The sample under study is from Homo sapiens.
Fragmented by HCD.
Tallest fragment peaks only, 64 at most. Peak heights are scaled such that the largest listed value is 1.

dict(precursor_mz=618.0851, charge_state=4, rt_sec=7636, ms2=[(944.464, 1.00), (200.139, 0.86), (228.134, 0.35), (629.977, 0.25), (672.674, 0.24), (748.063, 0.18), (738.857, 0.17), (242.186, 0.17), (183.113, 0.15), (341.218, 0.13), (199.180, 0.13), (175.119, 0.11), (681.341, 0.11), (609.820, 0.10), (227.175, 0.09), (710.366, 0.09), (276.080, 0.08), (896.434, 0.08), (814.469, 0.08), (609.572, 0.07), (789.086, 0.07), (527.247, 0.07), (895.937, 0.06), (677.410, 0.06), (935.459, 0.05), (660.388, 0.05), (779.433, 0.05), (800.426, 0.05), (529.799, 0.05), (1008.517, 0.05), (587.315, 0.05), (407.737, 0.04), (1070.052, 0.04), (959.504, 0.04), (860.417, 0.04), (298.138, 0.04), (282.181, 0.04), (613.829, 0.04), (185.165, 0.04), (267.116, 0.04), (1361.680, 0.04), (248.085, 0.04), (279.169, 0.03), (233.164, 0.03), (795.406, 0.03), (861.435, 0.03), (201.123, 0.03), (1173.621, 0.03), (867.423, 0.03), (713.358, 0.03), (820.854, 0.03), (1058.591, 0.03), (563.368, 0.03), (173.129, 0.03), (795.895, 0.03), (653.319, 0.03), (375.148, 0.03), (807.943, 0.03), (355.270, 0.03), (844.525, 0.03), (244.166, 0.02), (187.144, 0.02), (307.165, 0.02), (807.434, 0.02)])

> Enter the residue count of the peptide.
Its length is 22 residues.

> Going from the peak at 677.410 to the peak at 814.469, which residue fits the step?
The gap equals 137.059 and corresponds to histidine (H), which has a residue mass of 137.059.

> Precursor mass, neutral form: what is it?
Multiplying (m/z − 1.00728) by 4 gives a neutral mass of 2468.311 Da.

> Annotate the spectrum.
- internal-SL-28, 173.129
- y1, 175.119
- internal-SL-18, 183.113
- internal-LI-28, 199.180
- a2, 200.139
- internal-SL, 201.123
- internal-LI, 227.175
- b2, 228.134
- internal-LK, 242.186
- b3, 341.218
- internal-ILK, 355.270
- y6(2+), 407.737
- internal-PGGSLD, 527.247
- y8(2+), 529.799
- y4, 563.368
- y9(2+), 587.315
- prec-17(4+), 613.829
- y17(3+), 629.977
- y5-17, 660.388
- y18(3+), 672.674
- y5, 677.410
- y11(2+), 681.341
- y19(3+), 710.366
- y12(2+), 738.857
- y20(3+), 748.063
- y13(2+), 795.406
- y6, 814.469
- y15(2+), 867.423
- y16(2+), 895.937
- y16(2+) M+1, 896.434
- y17-18(2+), 935.459
- y17(2+), 944.464
- y18(2+), 1008.517
- y8, 1058.591
- y9, 1173.621
- y11, 1361.680

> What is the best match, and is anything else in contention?
NLILKPGGSLDGMDMLHNFLKR
Match probability: 99%

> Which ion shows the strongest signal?
Peak m/z 944.464 -> y17(2+): the last 17 residues (PGGSLDGMDMLHNFLKR), charge 2+.